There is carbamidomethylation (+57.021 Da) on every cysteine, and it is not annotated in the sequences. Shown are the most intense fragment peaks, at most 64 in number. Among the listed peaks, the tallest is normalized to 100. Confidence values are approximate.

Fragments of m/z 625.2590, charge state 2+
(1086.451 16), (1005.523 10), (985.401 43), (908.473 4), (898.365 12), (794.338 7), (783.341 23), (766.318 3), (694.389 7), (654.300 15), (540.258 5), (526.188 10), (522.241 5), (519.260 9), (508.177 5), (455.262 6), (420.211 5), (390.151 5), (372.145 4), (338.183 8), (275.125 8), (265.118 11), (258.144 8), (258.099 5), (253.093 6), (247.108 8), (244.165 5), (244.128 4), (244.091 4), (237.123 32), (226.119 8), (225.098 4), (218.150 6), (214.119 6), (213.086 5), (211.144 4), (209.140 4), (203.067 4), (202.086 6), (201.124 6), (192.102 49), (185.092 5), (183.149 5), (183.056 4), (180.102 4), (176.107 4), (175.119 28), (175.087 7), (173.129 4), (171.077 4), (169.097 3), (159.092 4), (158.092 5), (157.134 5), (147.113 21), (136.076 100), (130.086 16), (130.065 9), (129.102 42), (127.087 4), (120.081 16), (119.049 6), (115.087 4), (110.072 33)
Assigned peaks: {"175.119": "y(1)", "338.183": "y(2)", "540.258": "y(3)", "654.300": "y(4)", "783.341": "y(5)", "898.365": "y(6)", "985.401": "y(7)", "1086.451": "y(8)", "265.118": "b(2)", "158.092": "y(1)-NH3", "766.318": "y(5)-NH3", "247.108": "b(2)-H2O", "237.123": "a(2)", "203.067": "internal SD", "244.091": "internal EN", "136.076": "imm. Y", "159.092": "imm. W"}
Proposed sequence: YTSDENW(ox)YR
Confidence: 90%
Elemental formula: C55H72N14O20; Calculated mass: 1248.5047 Da; Precursor mass error: -1.0 ppm; Share of listed intensity explained: 44%; Bond coverage: 8 of 8; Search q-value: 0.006; Neutral mass: 1248.503 Da

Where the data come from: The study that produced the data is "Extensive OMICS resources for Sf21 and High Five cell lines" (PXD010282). Organisms in this study: Spodoptera frugiperda and Trichoplusia ni. Sample details: strain: Sf21; material: cells; extract: tryptic peptides, high pH reversed-phase prefractionated; method: MaxQuant Andromeda peak list, HCD FTMS. The digest was prepared with trypsin. Multiply charged fragments may be listed at their singly charged m/z, since the data were charge-deconvoluted.